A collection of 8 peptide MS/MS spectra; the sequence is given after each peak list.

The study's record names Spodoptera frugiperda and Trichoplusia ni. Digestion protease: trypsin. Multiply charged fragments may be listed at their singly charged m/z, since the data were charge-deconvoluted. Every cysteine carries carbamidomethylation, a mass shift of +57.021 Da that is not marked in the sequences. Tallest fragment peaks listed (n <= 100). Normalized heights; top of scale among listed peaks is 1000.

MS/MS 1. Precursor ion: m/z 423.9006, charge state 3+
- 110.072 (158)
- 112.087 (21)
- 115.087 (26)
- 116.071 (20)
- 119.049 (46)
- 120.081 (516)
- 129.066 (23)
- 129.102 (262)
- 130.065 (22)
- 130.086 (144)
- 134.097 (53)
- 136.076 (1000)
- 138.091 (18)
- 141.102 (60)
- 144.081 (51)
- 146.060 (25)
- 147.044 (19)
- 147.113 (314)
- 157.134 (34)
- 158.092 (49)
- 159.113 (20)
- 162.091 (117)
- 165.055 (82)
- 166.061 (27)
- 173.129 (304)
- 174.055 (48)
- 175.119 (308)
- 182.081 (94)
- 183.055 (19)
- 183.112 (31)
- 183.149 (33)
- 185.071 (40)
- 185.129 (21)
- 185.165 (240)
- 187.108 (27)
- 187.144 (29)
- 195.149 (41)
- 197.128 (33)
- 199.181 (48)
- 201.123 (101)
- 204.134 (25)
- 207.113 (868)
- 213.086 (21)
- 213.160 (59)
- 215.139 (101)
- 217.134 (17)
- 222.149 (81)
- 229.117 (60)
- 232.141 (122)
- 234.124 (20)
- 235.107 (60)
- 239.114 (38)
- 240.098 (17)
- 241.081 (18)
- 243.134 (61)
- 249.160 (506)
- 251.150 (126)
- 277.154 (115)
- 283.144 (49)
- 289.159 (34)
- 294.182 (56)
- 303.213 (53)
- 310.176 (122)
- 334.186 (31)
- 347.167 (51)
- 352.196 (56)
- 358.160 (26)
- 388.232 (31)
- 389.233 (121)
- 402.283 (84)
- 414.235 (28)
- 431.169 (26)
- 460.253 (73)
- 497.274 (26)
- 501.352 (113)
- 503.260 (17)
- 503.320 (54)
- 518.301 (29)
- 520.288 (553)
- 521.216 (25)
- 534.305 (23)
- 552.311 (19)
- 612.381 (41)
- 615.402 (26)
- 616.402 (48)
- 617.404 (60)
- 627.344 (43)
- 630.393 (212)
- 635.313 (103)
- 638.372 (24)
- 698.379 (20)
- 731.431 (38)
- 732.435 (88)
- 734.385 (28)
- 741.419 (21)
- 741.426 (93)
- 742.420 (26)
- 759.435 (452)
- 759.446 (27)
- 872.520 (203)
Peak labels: 175.119 is y(1) +R; 303.213 is y(2) +K; 402.283 is y(3) +V; 501.352 is y(4) +V; 630.393 is y(5) +E; 759.435 is y(6) +E; 872.520 is y(7) +L; 518.301 is y(8)++ +Y; 235.107 is b(2) +SF; 158.092 is y(1)-NH3; 612.381 is y(5)-H2O; 741.426 is y(6)-H2O; 207.113 is a(2); 201.123 is EV-CO internal; 215.139 is LE-CO internal; 229.117 is EV internal; 243.134 is LE internal; 249.160 is YL-CO internal; 277.154 is YL internal; 358.160 is EEV internal; 112.087 is immonium R-NH3; 120.081 is immonium F; 136.076 is immonium Y
Sequence: SFYLEEVVKR
Estimated confidence: secure
Formula: C59H92N14O17

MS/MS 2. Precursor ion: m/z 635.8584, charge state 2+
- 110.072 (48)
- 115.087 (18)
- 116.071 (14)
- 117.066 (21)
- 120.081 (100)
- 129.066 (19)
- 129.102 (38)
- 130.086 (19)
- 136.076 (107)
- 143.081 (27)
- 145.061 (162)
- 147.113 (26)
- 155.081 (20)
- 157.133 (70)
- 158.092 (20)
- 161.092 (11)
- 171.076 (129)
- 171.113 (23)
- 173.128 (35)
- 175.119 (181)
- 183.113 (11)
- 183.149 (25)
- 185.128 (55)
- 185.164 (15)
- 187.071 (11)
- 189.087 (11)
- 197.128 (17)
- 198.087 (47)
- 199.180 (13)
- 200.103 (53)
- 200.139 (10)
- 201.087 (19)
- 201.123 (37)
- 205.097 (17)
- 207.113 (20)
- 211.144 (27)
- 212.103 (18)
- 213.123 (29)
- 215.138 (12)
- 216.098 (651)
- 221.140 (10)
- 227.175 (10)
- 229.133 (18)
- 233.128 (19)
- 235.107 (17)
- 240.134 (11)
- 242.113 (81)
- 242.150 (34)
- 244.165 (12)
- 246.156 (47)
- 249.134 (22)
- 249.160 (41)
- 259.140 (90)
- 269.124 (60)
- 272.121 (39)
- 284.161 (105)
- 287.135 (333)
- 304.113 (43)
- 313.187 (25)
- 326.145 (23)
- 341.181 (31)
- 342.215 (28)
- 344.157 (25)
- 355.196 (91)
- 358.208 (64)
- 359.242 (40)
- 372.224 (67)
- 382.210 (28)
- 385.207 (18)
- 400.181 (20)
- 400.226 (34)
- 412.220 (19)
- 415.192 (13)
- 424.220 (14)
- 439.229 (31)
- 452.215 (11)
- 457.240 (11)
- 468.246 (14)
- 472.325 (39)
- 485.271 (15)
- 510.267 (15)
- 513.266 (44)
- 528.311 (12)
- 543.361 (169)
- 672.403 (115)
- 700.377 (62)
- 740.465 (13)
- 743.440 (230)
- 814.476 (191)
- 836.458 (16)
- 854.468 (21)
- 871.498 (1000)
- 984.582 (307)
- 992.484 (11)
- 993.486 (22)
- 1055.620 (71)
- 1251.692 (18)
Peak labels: 175.119 is y(1) +R; 246.156 is y(2) +A; 359.242 is y(3) +L; 472.325 is y(4) +L; 543.361 is y(5) +A; 672.403 is y(6) +E; 743.440 is y(7) +A; 372.224 is y(7)++; 814.476 is y(8) +A; 871.498 is y(9) +G; 984.582 is y(10) +L; 1055.620 is y(11) +A; 528.311 is y(11)++; 145.061 is b(2) +SG; 216.098 is b(3) +A; 287.135 is b(4) +A; 457.240 is b(6) +LG; 158.092 is y(1)-NH3; 342.215 is y(3)-NH3; 854.468 is y(9)-NH3; 198.087 is b(3)-H2O; 269.124 is b(4)-H2O; 382.210 is b(5)-H2O; 439.229 is b(6)-H2O; 510.267 is b(7)-H2O; 117.066 is a(2); 259.140 is a(4); 115.087 is AA-CO internal; 129.066 is GA internal; 143.081 is AA internal; 157.133 is AL-CO internal; 171.113 is LG internal; 185.128 is AL internal; 199.180 is LL-CO internal; 200.103 is GAA internal; 201.087 is AE internal; 227.175 is LL internal; 242.150 is ALG internal; 272.121 is AAE internal; 313.187 is GAAL internal; 385.207 is AEAL internal
Sequence: SGAALGAAEALLAR
Estimated confidence: secure
Formula: C54H95N17O18

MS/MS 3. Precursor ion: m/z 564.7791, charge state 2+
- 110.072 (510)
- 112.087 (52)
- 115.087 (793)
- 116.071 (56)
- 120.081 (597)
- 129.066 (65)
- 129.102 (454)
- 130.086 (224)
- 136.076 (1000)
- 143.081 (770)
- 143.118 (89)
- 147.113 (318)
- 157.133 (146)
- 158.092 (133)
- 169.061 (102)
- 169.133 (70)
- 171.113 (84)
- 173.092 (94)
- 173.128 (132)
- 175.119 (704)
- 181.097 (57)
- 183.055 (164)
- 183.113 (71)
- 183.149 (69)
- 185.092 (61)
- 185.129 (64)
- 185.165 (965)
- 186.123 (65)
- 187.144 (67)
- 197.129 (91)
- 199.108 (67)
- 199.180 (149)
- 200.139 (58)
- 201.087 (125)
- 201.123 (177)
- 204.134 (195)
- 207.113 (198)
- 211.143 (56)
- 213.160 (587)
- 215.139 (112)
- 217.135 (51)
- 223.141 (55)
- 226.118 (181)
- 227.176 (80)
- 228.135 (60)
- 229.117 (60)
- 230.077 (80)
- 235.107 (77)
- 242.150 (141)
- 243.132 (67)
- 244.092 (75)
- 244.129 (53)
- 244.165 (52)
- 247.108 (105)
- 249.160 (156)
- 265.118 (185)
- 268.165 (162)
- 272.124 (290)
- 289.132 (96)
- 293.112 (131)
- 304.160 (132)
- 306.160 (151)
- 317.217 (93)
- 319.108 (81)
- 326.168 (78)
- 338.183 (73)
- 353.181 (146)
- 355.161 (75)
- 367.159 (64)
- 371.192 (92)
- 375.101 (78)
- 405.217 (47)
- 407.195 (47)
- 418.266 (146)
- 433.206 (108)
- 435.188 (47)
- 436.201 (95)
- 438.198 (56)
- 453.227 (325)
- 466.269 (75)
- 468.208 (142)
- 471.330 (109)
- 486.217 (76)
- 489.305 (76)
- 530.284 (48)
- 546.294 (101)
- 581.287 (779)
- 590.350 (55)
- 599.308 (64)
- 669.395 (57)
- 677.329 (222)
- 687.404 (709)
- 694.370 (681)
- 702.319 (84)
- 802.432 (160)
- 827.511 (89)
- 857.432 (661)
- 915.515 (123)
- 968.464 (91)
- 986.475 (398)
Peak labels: 175.119 is y(1) +R; 306.160 is y(2) +M; 453.227 is y(3) +F; 581.287 is y(4) +Q; 694.370 is y(5) +I; 857.432 is y(6) +Y; 986.475 is y(7) +E; 143.081 is b(2) +AA; 272.124 is b(3) +E; 435.188 is b(4) +Y; 158.092 is y(1)-NH3; 289.132 is y(2)-NH3; 436.201 is y(3)-NH3; 968.464 is y(7)-H2O; 115.087 is a(2); 244.129 is a(3); 407.195 is a(4); 173.092 is AE-CO internal; 201.087 is AE internal; 242.150 is IQ internal; 265.118 is EY-CO internal; 293.112 is EY internal; 112.087 is immonium R-NH3; 120.081 is immonium F; 136.076 is immonium Y
Sequence: AAEYIQFMR
Estimated confidence: secure
Formula: C51H77N13O14S

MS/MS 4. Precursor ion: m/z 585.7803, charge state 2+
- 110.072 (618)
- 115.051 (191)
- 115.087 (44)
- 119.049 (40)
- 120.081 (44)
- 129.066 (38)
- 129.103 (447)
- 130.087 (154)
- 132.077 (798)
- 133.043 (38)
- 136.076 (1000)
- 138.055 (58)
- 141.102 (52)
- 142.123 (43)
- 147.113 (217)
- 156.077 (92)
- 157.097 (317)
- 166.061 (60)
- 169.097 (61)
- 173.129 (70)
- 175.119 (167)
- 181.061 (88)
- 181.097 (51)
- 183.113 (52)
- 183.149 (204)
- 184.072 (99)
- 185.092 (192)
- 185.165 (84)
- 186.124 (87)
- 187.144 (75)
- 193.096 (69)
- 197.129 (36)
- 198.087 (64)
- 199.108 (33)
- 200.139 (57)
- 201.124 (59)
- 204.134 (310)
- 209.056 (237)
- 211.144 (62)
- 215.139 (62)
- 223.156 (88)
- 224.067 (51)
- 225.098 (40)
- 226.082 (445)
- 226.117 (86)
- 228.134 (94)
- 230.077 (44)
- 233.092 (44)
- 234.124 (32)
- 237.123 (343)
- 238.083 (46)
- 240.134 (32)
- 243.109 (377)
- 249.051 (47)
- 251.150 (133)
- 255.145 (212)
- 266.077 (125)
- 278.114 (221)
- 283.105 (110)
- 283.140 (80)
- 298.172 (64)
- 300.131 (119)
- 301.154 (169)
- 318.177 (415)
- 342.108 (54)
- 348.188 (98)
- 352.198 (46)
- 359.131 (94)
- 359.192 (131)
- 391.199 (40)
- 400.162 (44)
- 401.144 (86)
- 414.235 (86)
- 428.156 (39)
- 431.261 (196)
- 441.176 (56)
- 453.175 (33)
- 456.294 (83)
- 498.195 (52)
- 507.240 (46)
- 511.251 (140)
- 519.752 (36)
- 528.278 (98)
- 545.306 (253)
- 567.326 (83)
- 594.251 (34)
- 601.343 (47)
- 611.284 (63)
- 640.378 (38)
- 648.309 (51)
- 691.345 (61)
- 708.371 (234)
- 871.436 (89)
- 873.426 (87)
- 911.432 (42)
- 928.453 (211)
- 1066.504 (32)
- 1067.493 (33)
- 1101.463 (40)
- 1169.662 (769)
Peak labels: 147.113 is y(1) +K; 204.134 is y(2) +G; 318.177 is y(3) +N; 431.261 is y(4) +L; 545.306 is y(5) +N; 708.371 is y(6) +Y; 871.436 is y(7) +Y; 928.453 is y(8) +G; 243.109 is b(2) +NQ; 300.131 is b(3) +G; 129.103 is y(1)-H2O; 130.087 is y(1)-NH3; 186.124 is y(2)-H2O; 301.154 is y(3)-NH3; 414.235 is y(4)-NH3; 528.278 is y(5)-NH3; 691.345 is y(6)-NH3; 911.432 is y(8)-NH3; 225.098 is b(2)-H2O; 226.082 is b(2)-NH3; 283.105 is b(3)-NH3; 391.199 is YNL internal; 441.176 is YYN internal; 498.195 is GYYN internal; 136.076 is immonium Y
Sequence: NQGYYNLNGK
Estimated confidence: secure
Formula: C51H75N15O17

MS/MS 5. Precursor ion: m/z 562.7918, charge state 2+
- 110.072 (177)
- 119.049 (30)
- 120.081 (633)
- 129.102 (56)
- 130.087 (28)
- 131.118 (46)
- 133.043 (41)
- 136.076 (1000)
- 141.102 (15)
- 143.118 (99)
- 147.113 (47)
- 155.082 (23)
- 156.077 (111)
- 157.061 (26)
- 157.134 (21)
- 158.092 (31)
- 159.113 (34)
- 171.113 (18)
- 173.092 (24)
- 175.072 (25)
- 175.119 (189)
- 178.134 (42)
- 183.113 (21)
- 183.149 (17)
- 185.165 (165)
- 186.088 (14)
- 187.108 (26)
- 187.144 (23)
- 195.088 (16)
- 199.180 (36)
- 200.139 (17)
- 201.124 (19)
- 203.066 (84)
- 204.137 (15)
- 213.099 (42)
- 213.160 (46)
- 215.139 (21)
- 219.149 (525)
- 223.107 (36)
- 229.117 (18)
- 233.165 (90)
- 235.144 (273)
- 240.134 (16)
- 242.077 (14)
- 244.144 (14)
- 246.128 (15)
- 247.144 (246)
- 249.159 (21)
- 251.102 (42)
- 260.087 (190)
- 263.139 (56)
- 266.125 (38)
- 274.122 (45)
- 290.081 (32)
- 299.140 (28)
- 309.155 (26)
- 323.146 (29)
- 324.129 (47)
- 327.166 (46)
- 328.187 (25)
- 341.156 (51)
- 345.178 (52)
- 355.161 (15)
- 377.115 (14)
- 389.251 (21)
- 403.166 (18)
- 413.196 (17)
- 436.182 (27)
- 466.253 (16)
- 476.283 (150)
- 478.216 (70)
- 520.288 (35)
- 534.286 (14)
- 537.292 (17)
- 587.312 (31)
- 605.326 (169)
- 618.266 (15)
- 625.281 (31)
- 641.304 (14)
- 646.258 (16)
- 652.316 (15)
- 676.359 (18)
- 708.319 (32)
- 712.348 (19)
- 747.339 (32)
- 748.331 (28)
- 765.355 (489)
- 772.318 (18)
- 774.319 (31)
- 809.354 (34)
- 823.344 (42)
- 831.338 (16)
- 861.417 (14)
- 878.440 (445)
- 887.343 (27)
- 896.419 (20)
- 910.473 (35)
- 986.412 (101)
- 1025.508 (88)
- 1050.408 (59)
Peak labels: 175.119 is y(1) +R; 389.251 is y(3) +TL; 476.283 is y(4) +S; 605.326 is y(5) +E; 765.355 is y(6) +C; 878.440 is y(7) +L; 1025.508 is y(8) +F; 247.144 is b(2) +VF; 158.092 is y(1)-NH3; 587.312 is y(5)-H2O; 747.339 is y(6)-H2O; 748.331 is y(6)-NH3; 861.417 is y(7)-NH3; 219.149 is a(2); 187.144 is TL-CO internal; 215.139 is TL internal; 246.128 is LC-CO internal; 274.122 is LC internal; 290.081 is CE internal; 377.115 is CES internal; 403.166 is LCE internal; 120.081 is immonium F; 133.043 is immonium C(cam)
Sequence: VFLCESTLR
Estimated confidence: secure
Formula: C49H81N13O15S

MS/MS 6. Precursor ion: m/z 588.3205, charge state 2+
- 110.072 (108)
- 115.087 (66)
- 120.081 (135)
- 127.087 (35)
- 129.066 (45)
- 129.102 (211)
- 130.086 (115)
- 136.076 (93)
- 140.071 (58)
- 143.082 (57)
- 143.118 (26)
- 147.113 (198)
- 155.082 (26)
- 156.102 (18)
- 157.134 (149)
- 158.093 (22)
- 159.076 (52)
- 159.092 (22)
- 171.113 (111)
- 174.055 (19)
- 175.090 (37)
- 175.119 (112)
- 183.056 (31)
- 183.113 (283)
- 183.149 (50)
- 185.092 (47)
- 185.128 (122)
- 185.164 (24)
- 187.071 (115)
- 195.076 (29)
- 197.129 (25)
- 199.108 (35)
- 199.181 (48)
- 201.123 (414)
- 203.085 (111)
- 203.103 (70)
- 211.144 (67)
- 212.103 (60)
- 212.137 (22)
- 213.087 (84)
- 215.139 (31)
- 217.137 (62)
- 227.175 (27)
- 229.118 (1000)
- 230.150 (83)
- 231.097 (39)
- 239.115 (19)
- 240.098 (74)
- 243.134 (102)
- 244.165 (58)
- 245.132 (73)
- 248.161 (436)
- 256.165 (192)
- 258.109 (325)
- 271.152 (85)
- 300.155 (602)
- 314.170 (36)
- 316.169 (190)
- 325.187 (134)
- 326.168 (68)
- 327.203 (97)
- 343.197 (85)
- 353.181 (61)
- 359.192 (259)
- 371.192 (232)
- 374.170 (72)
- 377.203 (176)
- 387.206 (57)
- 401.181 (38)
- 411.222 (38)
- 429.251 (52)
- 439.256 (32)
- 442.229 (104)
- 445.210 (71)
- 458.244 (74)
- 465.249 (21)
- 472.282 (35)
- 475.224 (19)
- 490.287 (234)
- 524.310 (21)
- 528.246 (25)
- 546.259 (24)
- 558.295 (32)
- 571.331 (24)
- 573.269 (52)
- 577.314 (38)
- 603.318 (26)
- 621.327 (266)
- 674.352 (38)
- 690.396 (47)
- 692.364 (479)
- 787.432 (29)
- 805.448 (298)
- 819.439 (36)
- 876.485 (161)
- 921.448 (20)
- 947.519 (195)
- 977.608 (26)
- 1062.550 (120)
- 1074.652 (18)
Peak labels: 147.113 is y(1) +K; 248.161 is y(2) +T; 377.203 is y(3) +E; 490.287 is y(4) +L; 621.327 is y(5) +M; 692.364 is y(6) +A; 805.448 is y(7) +L; 876.485 is y(8) +A; 947.519 is y(9) +A; 1062.550 is y(10) +D; 229.118 is b(2) +LD; 300.155 is b(3) +A; 371.192 is b(4) +A; 129.102 is y(1)-H2O; 130.086 is y(1)-NH3; 230.150 is y(2)-H2O; 359.192 is y(3)-H2O; 472.282 is y(4)-H2O; 603.318 is y(5)-H2O; 674.352 is y(6)-H2O; 787.432 is y(7)-H2O; 353.181 is b(4)-H2O; 201.123 is a(2); 343.197 is a(4); 115.087 is AA-CO internal; 143.082 is AA internal; 157.134 is AL-CO internal; 159.076 is DA-CO internal; 175.090 is AM-CO internal; 185.128 is AL internal; 187.071 is DA internal; 203.085 is AM internal; 203.103 is ET-CO internal; 213.087 is ET-H2O internal; 215.139 is LE-CO internal; 217.137 is ML-CO internal; 231.097 is ET internal; 243.134 is LE internal; 245.132 is ML internal; 256.165 is AAL internal; 258.109 is DAA internal; 316.169 is LAM internal; 327.203 is AALA internal; 387.206 is ALAM internal; 429.251 is LAML internal; 445.210 is AMLE internal; 475.224 is MLET internal
Sequence: LDAALAMLETK
Estimated confidence: secure
Formula: C51H90N12O17S

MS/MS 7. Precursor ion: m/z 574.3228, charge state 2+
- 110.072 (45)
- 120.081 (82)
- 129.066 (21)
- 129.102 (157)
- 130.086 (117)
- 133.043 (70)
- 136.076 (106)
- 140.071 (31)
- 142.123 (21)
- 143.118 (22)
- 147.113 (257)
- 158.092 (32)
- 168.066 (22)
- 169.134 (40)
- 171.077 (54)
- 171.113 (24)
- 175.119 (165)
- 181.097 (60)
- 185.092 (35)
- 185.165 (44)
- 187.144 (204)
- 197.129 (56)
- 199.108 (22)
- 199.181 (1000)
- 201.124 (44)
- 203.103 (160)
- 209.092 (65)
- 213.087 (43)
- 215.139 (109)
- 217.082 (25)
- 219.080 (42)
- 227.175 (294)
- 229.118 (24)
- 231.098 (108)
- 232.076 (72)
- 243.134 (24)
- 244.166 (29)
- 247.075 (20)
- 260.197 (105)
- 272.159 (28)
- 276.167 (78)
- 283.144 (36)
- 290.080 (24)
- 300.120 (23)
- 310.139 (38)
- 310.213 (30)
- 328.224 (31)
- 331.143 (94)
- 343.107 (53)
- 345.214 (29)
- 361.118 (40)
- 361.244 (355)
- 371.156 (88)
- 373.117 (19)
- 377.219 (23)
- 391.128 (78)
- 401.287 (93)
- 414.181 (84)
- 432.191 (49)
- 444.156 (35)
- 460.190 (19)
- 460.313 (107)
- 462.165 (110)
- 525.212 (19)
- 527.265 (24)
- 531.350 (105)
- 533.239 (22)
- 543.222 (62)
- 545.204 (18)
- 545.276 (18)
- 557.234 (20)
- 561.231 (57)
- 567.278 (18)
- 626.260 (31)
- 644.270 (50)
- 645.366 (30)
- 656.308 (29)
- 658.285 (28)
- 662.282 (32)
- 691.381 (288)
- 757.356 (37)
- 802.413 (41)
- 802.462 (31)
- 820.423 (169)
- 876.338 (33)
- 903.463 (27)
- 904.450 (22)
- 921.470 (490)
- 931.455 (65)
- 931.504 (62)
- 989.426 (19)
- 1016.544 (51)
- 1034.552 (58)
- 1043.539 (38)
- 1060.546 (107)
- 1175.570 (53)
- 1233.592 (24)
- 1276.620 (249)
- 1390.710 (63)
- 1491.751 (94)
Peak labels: 147.113 is y(1) +K; 260.197 is y(2) +L; 361.244 is y(3) +T; 460.313 is y(4) +V; 531.350 is y(5) +A; 691.381 is y(6) +C; 820.423 is y(7) +E; 921.470 is y(8) +T; 1034.552 is y(9) +L; 227.175 is b(2) +LL; 328.224 is b(3) +T; 129.102 is y(1)-H2O; 130.086 is y(1)-NH3; 802.413 is y(7)-H2O; 903.463 is y(8)-H2O; 904.450 is y(8)-NH3; 1016.544 is y(9)-H2O; 310.213 is b(3)-H2O; 199.181 is a(2); 143.118 is AV-CO internal; 171.113 is AV internal; 187.144 is LT-CO internal; 197.129 is LT-H2O internal; 201.124 is VT internal; 203.103 is TE-CO internal; 213.087 is TE-H2O internal; 215.139 is LT internal; 231.098 is TE internal; 232.076 is CA internal; 272.159 is AVT internal; 290.080 is EC internal; 331.143 is CAV internal; 343.107 is ECA-H2O internal; 361.118 is ECA internal; 373.117 is TEC-H2O internal; 391.128 is TEC internal; 432.191 is CAVT internal; 462.165 is TECA internal; 133.043 is immonium C(cam)
Sequence: LLTECAVTLK
Estimated confidence: secure
Formula: C50H90N12O16S

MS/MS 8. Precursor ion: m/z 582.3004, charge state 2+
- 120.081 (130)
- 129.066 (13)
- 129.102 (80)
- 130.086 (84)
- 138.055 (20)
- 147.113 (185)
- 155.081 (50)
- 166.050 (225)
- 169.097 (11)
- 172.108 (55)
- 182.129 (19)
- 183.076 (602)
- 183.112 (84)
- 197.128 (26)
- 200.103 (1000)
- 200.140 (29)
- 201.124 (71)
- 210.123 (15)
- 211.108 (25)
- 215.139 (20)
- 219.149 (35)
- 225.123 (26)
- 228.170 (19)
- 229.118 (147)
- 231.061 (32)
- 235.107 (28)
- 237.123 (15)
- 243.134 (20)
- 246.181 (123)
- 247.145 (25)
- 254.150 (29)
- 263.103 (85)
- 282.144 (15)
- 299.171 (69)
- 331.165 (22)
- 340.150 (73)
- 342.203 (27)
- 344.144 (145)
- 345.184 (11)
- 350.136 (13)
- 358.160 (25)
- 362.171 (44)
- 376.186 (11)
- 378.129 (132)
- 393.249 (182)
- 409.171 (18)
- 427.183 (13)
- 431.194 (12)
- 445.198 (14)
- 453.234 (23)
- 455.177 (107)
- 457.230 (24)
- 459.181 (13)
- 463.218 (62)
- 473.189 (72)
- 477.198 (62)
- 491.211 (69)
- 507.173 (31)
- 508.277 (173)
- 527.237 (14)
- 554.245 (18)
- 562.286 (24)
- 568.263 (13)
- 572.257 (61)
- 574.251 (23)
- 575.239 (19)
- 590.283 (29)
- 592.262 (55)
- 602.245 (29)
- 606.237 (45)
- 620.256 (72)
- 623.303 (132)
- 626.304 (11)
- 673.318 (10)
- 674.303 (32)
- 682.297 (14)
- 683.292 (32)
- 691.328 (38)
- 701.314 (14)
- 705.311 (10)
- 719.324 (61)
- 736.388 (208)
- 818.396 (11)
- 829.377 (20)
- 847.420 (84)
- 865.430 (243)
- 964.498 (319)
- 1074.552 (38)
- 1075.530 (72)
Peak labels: 147.113 is y(1) +K; 246.181 is y(2) +V; 393.249 is y(3) +F; 508.277 is y(4) +D; 623.303 is y(5) +D; 736.388 is y(6) +L; 865.430 is y(7) +E; 964.498 is y(8) +V; 200.103 is b(2) +AQ; 299.171 is b(3) +V; 129.102 is y(1)-H2O; 130.086 is y(1)-NH3; 228.170 is y(2)-H2O; 847.420 is y(7)-H2O; 1074.552 is y(9)-H2O; 1075.530 is y(9)-NH3; 183.076 is b(2)-NH3; 282.144 is b(3)-NH3; 172.108 is a(2); 201.124 is VE-CO internal; 211.108 is VE-H2O internal; 215.139 is EL-CO internal; 219.149 is FV-CO internal; 225.123 is EL-H2O internal; 229.118 is VE internal; 231.061 is DD internal; 235.107 is DF-CO internal; 243.134 is EL internal; 247.145 is FV internal; 263.103 is DF internal; 340.150 is ELD-H2O internal; 342.203 is VEL internal; 344.144 is LDD internal; 358.160 is ELD internal; 362.171 is DFV internal; 378.129 is DDF internal; 457.230 is VELD internal; 473.189 is ELDD internal; 477.198 is DDFV internal; 491.211 is LDDF internal; 120.081 is immonium F
Sequence: AQVELDDFVK
Estimated confidence: secure
Formula: C52H82N12O18